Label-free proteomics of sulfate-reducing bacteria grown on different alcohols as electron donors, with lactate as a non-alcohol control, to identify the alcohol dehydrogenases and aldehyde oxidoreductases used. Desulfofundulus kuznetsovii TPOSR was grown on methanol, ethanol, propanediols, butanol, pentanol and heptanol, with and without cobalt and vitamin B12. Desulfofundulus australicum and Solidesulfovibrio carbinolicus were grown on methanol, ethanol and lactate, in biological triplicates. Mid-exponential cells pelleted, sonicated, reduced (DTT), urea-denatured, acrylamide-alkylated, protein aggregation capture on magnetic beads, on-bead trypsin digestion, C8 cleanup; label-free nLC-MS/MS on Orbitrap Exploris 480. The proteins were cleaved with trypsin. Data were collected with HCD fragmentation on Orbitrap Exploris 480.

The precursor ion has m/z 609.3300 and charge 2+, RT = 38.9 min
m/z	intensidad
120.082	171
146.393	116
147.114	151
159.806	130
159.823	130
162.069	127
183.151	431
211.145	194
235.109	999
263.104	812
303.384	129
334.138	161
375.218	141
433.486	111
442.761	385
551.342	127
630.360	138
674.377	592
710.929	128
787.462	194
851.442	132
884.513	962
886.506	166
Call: DFAPILDDLAK
Match confidence: high
Mods: none | Explained intensity: 76% | Residues the ladder does not order: D1-F2, L6-A10
Fragment annotation:
m/z 147.114: y1
m/z 674.377: y6
m/z 787.462: y7
m/z 884.513: y8
m/z 442.761: y8^2
m/z 263.104: b2
m/z 334.138: b3
m/z 235.109: a2
m/z 183.151: int PI-CO
m/z 211.145: int PI
m/z 120.082: imm F